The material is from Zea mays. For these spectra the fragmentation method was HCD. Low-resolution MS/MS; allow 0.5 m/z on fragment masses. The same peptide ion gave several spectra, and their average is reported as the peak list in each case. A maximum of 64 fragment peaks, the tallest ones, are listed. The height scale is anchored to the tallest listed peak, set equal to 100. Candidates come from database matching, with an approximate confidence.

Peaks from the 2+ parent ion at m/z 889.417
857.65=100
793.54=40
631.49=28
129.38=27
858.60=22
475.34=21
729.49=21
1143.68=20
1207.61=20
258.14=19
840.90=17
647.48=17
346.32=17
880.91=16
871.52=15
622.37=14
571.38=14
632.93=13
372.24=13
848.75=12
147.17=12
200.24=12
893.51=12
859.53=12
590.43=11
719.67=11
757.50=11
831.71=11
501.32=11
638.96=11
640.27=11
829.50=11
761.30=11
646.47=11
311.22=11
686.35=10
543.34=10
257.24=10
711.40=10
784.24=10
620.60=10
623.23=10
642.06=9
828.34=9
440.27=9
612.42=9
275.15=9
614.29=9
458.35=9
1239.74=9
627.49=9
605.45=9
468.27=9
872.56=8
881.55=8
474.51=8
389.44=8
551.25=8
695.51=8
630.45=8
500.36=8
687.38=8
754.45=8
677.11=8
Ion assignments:
| m/z | ion |
|---|---|
| 147.17 | y1 +K |
| 275.15 | y2 +Q |
| 346.32 | y3 +A |
| 475.34 | y4 +E |
| 590.43 | y5 +D |
| 893.51 | y8 +GM(ox)V |
| 1207.61 | y11 +GEQ |
| 200.24 | b2 +KA |
| 458.35 | b4 +EE |
| 571.38 | b5 +L |
| 757.50 | b7 +GE |
| 257.24 | y2-H2O |
| 311.22 | b3-H2O |
| 440.27 | b4-H2O |
| 543.34 | a5 |
| 729.49 | a7 |
Top candidate: KAEELGEQGM(ox)VDEAQK
Reliability: 0.99
Mods: oxidation on M10
Molecular formula: C72H120N20O30S
Monoisotopic mass: 1776.8200 Da
Intensity explained: 23%
Residues the ladder does not order: K1-A2, G6-E7, G9-V11